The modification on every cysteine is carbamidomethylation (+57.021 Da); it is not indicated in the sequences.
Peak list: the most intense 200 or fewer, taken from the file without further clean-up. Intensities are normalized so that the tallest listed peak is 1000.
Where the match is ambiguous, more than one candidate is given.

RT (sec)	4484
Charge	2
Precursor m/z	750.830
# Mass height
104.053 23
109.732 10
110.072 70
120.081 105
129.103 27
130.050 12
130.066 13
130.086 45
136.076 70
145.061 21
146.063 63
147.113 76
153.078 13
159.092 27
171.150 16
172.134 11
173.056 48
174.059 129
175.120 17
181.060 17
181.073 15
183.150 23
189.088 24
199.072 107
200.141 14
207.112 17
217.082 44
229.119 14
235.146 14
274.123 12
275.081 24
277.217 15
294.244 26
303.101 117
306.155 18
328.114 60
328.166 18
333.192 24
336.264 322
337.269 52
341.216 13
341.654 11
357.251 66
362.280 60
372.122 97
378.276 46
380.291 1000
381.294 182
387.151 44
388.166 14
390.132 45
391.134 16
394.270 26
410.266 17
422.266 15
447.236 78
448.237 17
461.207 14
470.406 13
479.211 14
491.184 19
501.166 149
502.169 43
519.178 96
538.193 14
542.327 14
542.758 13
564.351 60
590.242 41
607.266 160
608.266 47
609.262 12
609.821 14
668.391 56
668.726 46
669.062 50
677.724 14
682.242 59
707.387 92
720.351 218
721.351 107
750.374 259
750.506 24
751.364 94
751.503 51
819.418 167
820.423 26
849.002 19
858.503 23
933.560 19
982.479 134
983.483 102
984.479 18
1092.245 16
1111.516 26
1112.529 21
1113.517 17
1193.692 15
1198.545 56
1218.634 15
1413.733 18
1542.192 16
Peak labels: 147.113 [y1], 333.192 [y2], 447.236 [y3], 607.266 [y4], 720.351 [y5], 819.418 [y6], 982.479 [y7], 1111.516 [y8], 1198.545 [y9], 174.059 [b1], 303.101 [b2], 390.132 [b3], 519.178 [b4], 682.242 [b5], 129.103 [y1-H2O], 130.086 [y1-NH3], 590.242 [y4-NH3], 372.122 [b3-H2O], 501.166 [b4-H2O], 146.063 [a1], 491.184 [a4], 388.166 [internal-LCN], 479.211 [internal-SEYV], 104.053 [Imm-M], 136.076 [Imm-Y], 159.092 [Imm-W], 391.134 [b3 M+1], 448.237 [y3 M+1], 502.169 [b4-H2O M+1], 608.266 [y4 M+1], 721.351 [y5 M+1], 820.423 [y6 M+1], 983.483 [y7 M+1], 984.479 [y7 M+2]
Likeliest peptide: (+42.01)-MESEYVLCNWK, probability 99%
Modifications: acetylation on the N-terminus
Formula: C66H97N15O21S2
Bond coverage: 10 of 10
Precursor neutral mass: 1499.645 Da
Order not fixed by the main ion series: none

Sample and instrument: Sample from Homo sapiens. Experimental condition: strain: U2OS; treatment: hydroxyurea; time: 24 h; extract: His10-SUMO-2 conjugate purification (denaturing). Protease: trypsin. How were the ions fragmented? By HCD.